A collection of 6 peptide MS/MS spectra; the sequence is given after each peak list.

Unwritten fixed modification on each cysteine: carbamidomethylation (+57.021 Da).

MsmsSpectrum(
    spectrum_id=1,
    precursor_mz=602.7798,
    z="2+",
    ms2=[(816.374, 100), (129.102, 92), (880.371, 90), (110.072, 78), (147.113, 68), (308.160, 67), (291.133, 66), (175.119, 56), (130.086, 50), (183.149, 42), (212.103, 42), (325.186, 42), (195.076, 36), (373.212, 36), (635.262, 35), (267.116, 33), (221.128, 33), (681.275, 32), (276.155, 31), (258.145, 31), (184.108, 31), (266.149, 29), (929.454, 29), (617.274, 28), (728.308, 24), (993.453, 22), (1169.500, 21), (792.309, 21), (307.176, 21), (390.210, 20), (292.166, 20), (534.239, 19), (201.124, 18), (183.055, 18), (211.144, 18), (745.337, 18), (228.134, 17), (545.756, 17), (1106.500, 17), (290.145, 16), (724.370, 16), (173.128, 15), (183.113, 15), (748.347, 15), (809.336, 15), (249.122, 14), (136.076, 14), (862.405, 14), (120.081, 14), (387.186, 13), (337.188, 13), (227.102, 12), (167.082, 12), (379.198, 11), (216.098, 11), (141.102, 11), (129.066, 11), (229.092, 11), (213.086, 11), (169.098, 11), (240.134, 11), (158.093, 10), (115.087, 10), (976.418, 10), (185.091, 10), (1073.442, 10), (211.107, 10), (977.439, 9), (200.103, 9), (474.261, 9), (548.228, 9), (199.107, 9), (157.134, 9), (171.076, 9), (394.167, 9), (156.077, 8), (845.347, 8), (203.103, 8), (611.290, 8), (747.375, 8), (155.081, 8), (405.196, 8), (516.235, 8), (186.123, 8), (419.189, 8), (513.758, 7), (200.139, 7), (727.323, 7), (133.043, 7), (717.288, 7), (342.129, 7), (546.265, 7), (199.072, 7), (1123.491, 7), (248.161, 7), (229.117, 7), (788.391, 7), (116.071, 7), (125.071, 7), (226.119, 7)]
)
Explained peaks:
147.113  y1 +K
276.155  y2 +E
405.196  y3 +E
534.239  y4 +E
681.275  y5 +M[Oxidation]
809.336  y6 +Q
880.371  y7 +A
993.453  y8 +L
545.756  y9²⁺ +P
212.103  b2 +NP
325.186  b3 +L
129.102  y1-H2O
130.086  y1-NH3
258.145  y2-H2O
387.186  y3-H2O
516.235  y4-H2O
617.274  y5-CH4SO
745.337  y6-CH4SO
792.309  y6-NH3
816.374  y7-CH4SO
929.454  y8-CH4SO
513.758  y9-CH4SO²⁺
195.076  b2-NH3
307.176  b3-H2O
308.160  b3-NH3
379.198  b4-NH3
184.108  a2
First choice: NPLAQM[Oxidation]EEEK - near certain
Formula: C49H81N13O20S; Monoisotopic mass: 1203.5442 Da; Cleavages seen: 9 of 9

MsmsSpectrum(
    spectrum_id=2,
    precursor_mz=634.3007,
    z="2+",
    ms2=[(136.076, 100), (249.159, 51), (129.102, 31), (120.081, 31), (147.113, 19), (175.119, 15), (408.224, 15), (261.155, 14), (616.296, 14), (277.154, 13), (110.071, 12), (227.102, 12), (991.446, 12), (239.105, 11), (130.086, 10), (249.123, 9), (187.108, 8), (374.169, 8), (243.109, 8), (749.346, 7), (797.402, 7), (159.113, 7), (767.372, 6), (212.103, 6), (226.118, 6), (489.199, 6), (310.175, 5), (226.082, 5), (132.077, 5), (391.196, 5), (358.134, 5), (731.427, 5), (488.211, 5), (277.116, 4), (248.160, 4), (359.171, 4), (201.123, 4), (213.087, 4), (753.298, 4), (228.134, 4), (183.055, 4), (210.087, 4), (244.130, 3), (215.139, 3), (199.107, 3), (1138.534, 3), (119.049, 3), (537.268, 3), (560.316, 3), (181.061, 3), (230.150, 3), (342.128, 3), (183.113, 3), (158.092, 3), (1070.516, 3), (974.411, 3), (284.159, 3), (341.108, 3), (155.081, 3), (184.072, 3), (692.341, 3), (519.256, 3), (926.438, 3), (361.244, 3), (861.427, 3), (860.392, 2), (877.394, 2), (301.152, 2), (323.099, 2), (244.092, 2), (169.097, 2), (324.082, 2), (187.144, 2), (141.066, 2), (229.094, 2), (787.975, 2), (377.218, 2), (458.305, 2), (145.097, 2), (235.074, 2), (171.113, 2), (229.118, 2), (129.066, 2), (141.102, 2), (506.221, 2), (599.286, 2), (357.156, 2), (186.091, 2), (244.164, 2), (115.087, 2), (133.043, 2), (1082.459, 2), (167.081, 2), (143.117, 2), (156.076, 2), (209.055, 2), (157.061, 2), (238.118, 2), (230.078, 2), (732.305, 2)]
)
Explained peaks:
147.113  y1 +K
261.155  y2 +N
408.224  y3 +F
537.268  y4 +E
749.346  y6 +DP
877.394  y7 +Q
991.446  y8 +N
277.154  b2 +YL
391.196  b3 +N
519.256  b4 +Q
129.102  y1-H2O
130.086  y1-NH3
244.130  y2-NH3
974.411  y8-NH3
374.169  b3-NH3
249.159  a2
199.107  int PE-CO
213.087  int DP
227.102  int PE
228.134  int LN
243.109  int NQ
244.092  int QD
249.123  int EF-CO
277.116  int EF
342.128  int DPE
358.134  int NQD
488.211  int PEFN
489.199  int DPEF
120.081  imm. F
136.076  imm. Y
First choice: YLNQDPEFNK - near certain
Formula: C57H82N14O19; Monoisotopic mass: 1266.5881 Da; Cleavages seen: 7 of 9

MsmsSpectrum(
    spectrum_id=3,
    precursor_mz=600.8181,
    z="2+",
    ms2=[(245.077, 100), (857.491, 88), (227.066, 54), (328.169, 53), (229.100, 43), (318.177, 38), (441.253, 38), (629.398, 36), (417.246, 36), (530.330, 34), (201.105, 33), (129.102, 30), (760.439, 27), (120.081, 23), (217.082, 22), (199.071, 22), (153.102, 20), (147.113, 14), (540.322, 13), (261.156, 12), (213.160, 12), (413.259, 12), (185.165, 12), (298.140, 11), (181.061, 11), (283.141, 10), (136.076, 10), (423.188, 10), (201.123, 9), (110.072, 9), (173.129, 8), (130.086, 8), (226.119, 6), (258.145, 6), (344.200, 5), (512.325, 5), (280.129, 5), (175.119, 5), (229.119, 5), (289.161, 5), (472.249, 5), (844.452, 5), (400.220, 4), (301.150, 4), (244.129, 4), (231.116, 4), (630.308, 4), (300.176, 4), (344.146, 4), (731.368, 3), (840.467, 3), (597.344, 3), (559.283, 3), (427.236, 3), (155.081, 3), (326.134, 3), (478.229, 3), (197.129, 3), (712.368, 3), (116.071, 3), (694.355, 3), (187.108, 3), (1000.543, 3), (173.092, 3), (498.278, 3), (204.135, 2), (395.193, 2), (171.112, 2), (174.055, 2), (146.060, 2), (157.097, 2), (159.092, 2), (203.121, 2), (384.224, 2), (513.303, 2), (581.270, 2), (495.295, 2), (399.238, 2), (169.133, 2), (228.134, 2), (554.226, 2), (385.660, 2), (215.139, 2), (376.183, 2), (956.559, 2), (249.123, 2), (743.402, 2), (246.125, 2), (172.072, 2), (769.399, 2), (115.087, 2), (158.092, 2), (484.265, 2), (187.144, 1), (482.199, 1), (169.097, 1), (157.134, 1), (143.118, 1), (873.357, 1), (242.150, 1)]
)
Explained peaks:
147.113  y1 +K
261.156  y2 +N
318.177  y3 +G
417.246  y4 +V
530.330  y5 +L
629.398  y6 +V
760.439  y7 +M
857.491  y8 +P
956.559  y9 +V
245.077  b2 +ED
344.146  b3 +V
129.102  y1-H2O
130.086  y1-NH3
244.129  y2-NH3
301.150  y3-NH3
399.238  y4-H2O
400.220  y4-NH3
513.303  y5-NH3
840.467  y8-NH3
227.066  b2-H2O
326.134  b3-H2O
423.188  b4-H2O
554.226  b5-H2O
217.082  a2
157.097  int VG
169.133  int VP-CO
172.072  int GN
185.165  int VL-CO
197.129  int VP
201.105  int PM-CO
203.121  int MV-CO
213.160  int VL
229.100  int PM
231.116  int MV
328.169  int VPM
344.200  int MVL
384.224  int LVGN
427.236  int VPMV
441.253  int PMVL
540.322  int PMVLV
597.344  int PMVLVG
First choice: EDVPMVLVGNK - near certain
Formula: C52H89N13O17S; Monoisotopic mass: 1199.6220 Da; Cleavages seen: 9 of 10; Protein: small monomeric GTPase (LOC118269644, A0A2H1X0W0)

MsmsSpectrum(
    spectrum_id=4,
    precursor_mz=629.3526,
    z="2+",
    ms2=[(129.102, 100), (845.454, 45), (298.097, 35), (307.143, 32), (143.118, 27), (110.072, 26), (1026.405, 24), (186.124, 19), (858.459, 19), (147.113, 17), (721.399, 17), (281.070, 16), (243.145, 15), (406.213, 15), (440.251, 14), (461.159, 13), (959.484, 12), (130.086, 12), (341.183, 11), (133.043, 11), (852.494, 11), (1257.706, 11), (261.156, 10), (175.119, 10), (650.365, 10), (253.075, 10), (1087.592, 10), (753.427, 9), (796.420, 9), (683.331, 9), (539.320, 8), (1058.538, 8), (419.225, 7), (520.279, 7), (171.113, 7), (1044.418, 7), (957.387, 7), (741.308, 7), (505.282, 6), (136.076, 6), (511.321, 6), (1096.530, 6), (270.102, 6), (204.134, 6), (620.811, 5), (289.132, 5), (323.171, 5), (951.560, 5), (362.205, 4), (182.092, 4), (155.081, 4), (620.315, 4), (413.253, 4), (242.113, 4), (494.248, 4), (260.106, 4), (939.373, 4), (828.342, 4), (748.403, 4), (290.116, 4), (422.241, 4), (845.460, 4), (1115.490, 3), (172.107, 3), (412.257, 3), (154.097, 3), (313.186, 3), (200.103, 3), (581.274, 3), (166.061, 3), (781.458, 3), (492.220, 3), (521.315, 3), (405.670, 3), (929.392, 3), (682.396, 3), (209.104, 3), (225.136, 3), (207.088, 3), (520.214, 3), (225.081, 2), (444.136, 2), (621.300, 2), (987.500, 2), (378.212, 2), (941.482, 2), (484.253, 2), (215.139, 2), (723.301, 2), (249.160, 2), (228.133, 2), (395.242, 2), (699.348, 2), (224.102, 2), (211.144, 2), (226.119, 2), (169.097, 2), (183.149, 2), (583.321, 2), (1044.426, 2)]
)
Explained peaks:
147.113  y1 +K
307.143  y2 +C
406.213  y3 +V
505.282  y4 +V
748.403  y7 +GSV
845.454  y8 +P
1087.592  y11 +GGK
171.113  b2 +GI
228.133  b3 +G
413.253  b5 +GK
753.427  b9
852.494  b10 +V
951.560  b11 +V
129.102  y1-H2O
130.086  y1-NH3
289.132  y2-H2O
290.116  y2-NH3
395.242  b5-H2O
143.118  a2
1257.706  prec
224.102  int PGS-H2O
242.113  int PGS
243.145  int GGK
341.183  int PGSV
440.251  int PGSVV
539.320  int PGSVVV
133.043  imm. C(cam)
First choice: GIGGKPGSVVVCK - near certain
Formula: C54H96N16O16S; Monoisotopic mass: 1256.6911 Da; Cleavages seen: 8 of 12; Protein: DnaJ homolog subfamily A member 2 (SFRICE015690.2, A0A2H1W8L9)

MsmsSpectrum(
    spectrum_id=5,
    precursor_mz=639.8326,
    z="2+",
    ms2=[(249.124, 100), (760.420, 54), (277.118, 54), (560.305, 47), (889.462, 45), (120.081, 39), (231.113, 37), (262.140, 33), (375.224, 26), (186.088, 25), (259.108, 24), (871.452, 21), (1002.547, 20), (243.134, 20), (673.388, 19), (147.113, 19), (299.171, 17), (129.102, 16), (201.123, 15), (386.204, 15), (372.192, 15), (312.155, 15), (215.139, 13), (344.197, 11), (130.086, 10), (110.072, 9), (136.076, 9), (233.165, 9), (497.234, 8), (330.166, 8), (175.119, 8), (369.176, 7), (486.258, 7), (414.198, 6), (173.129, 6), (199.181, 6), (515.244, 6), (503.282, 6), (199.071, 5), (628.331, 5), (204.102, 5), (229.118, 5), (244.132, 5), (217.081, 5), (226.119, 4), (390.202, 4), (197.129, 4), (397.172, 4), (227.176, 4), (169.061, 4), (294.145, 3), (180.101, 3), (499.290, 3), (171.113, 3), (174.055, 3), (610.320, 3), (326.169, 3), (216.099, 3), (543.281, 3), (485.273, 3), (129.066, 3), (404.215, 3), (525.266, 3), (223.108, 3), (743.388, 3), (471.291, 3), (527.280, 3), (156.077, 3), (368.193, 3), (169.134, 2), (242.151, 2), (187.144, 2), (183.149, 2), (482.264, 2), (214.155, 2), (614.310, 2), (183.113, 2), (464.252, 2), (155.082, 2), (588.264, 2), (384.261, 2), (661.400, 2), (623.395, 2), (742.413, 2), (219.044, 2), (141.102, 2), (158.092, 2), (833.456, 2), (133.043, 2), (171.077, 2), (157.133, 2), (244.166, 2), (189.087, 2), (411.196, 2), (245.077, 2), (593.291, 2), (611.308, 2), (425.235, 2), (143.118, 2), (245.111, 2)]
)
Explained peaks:
147.113  y1 +K
262.140  y2 +D
375.224  y3 +I
503.282  y4 +Q
560.305  y5 +G
673.388  y6 +L
760.420  y7 +S
889.462  y8 +E
1002.547  y9 +I
277.118  b2 +EF
390.202  b3 +I
129.102  y1-H2O
130.086  y1-NH3
244.132  y2-H2O
245.111  y2-NH3
485.273  y4-H2O
486.258  y4-NH3
543.281  y5-NH3
742.413  y7-H2O
743.388  y7-NH3
871.452  y8-H2O
259.108  b2-H2O
372.192  b3-H2O
588.264  b5-H2O
249.124  a2
143.118  int LG-CO
158.092  int GQ-CO
171.113  int LG
173.129  int SL-CO
183.113  int SL-H2O
186.088  int GQ
189.087  int ES-CO
199.071  int ES-H2O
201.123  int SL
214.155  int QI-CO
215.139  int IE-CO
217.081  int ES
229.118  int ID
242.151  int QI
243.134  int IE
299.171  int LGQ
312.155  int IES-H2O
330.166  int IES
386.204  int SLGQ
414.198  int GQID
120.081  imm. F
First choice: EFIESLGQIDK - near certain
Formula: C57H91N13O20; Monoisotopic mass: 1277.6503 Da; Cleavages seen: 9 of 10

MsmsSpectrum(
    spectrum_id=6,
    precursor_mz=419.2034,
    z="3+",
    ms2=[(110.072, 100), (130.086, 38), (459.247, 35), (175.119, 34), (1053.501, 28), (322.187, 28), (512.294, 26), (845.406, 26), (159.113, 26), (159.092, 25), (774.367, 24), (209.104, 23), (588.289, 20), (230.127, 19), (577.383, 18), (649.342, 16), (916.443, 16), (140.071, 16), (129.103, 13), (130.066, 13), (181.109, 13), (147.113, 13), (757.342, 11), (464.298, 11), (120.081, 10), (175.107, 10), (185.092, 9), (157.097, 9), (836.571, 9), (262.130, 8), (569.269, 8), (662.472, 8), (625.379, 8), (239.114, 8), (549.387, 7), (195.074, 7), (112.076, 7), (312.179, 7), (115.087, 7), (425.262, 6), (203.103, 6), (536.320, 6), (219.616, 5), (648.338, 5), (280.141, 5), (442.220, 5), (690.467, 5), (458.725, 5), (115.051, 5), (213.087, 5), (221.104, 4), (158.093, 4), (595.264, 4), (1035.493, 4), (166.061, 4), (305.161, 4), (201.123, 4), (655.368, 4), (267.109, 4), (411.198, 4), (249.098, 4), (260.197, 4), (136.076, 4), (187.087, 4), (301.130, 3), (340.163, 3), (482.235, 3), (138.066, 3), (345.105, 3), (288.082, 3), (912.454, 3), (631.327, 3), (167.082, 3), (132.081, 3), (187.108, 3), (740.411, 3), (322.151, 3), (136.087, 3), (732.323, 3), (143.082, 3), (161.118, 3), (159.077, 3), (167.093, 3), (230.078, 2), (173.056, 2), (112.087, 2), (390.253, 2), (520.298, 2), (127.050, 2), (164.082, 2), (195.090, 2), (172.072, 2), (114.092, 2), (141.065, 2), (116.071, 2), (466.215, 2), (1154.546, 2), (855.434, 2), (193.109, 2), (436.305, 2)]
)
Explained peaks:
175.119  y1 +R
322.187  y2 +F
459.247  y3 +H
230.127  y3²⁺
588.289  y4 +E
774.367  y5 +W
845.406  y6 +A
916.443  y7 +A
458.725  y7²⁺
1053.501  y8 +H
1154.546  y9 +T
203.103  b2 +TT
340.163  b3 +H
411.198  b4 +A
482.235  b5 +A
158.093  y1-NH3
305.161  y2-NH3
442.220  y3-NH3
757.342  y5-NH3
1035.493  y8-H2O
569.269  y9-NH3²⁺
185.092  b2-H2O
322.151  b3-H2O
175.107  a2
115.087  int AA-CO
143.082  int AA
181.109  int HA-CO
209.104  int HA
221.104  int TH-H2O
239.114  int TH
249.098  int EH-H2O
267.109  int EH
280.141  int HAA
110.072  imm. H
112.087  imm. R-NH3
120.081  imm. F
159.092  imm. W
First choice: TTHAAWEHFR - near certain
Formula: C57H78N18O15; Monoisotopic mass: 1254.5894 Da; Cleavages seen: 9 of 9

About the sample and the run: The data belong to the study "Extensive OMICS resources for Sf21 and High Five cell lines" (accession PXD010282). The study covers Spodoptera frugiperda and Trichoplusia ni. Enzymatic digestion was performed using trypsin. The software merged each recognised isotope cluster into one peak at charge 1.